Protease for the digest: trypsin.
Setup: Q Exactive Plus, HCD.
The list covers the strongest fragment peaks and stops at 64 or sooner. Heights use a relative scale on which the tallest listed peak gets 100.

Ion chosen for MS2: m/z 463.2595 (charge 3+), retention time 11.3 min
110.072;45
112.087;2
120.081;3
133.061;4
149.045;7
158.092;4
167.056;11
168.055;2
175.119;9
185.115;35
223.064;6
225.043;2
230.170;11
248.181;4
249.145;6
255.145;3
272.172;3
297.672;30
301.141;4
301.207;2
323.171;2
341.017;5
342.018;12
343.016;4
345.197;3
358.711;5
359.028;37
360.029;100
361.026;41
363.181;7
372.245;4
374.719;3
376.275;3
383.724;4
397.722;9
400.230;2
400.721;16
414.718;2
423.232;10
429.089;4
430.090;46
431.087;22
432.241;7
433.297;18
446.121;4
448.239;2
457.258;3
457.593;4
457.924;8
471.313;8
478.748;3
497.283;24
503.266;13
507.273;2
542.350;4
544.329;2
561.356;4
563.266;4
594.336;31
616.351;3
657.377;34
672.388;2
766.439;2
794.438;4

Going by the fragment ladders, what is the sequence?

The uncharged mass of the precursor at m/z 463.2595 (3+) is 1386.757 Da.

Stepping through the y ions from the C-terminus, beginning from water plus a proton (19.018):
y1 175.119: +156.101 = R
y2 272.172: +97.053 = P
y3 400.230: +128.058 = Q
y4 497.283: +97.053 = P
y5 594.336: +97.053 = P
The whole peptide (MH+) lies 793.43 above the last y ion, matching residues not identified by this step

b series, read from the N-terminus, beginning at a proton (1.007):
b1 301.207: +300.200 = A with the terminal +229.16
b2 372.245: +71.038 = A
b3 471.313: +99.068 = V
b4 542.350: +71.037 = A
b5 657.377: +115.027 = D
b6 794.438: +137.061 = H

[+229.1629]-AAVADHPPQPR is the matched peptide, and its calculated mass is 1386.757 Da.

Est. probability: 0.99
Marked peaks: 175.119 = y1 | 272.172 = y2 | 400.230 = y3 | 497.283 = y4 | 249.145 = y4++ | 594.336 = y5 | 297.672 = y5++ | 301.207 = b1 | 372.245 = b2 | 471.313 = b3 | 542.350 = b4 | 657.377 = b5 | 794.438 = b6 | 397.722 = b6++ | 158.092 = y1-NH3 | 255.145 = y2-NH3 | 766.439 = a6 | 457.258 = parent-H2O+++ | 323.171 = int(PPQ) | 110.072 = Imm-H | 112.087 = Imm-R-NH3 | 230.170 = intact tag | 457.593 = parent-H2O+++ iso1